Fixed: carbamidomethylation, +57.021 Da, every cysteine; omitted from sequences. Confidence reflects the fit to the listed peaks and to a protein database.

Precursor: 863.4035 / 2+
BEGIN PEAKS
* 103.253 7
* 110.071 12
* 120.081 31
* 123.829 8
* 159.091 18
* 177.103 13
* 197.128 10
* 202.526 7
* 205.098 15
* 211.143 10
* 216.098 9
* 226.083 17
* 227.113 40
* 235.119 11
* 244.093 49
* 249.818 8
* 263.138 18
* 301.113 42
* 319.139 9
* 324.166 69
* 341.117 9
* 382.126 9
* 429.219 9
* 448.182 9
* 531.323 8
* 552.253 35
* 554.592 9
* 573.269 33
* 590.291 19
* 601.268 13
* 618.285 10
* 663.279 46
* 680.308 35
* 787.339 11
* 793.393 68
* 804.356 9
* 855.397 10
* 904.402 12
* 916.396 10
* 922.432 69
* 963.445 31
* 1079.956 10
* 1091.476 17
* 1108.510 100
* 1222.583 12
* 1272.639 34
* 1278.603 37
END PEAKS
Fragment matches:
* 1108.510 = y9
* 922.432 = y8
* 324.166 = y3
* 793.393 = y7
* 244.093 = int NE
* 663.279 = y6-NH3
* 301.113 = int NEG
* 227.113 = y2
* 1278.603 = y11
* 680.308 = y6
* 552.253 = y5
* 120.081 = imm. F
* 590.291 = a6
* 159.091 = imm. W
* 226.083 = int NE-H2O
* 1091.476 = y9-NH3
* 205.098 = b2
* 601.268 = b6-NH3
* 177.103 = a2
* 110.071 = imm. H
* 235.119 = int PH
* 787.339 = b7-NH3
* 618.285 = b6
* 319.139 = b3
* 216.098 = int NE-CO
* 804.356 = b7
* 448.182 = b4
Candidates: {"GFNEGLWEIQNNPHA": 0.99}
PTMs: none
Chemical formula: C77H108N22O24
Calculated monoisotopic mass: 1724.7907 Da
From protein: Hepatoma-derived growth factor-related protein 2 (HDGFL2, Q7Z4V5)
Residues: 76-90
Taxon: Homo sapiens
Order taken from the database: G1-F2, G5-L6, H14-A15

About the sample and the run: Taxonomy: Homo sapiens. Fragmentation method: HCD.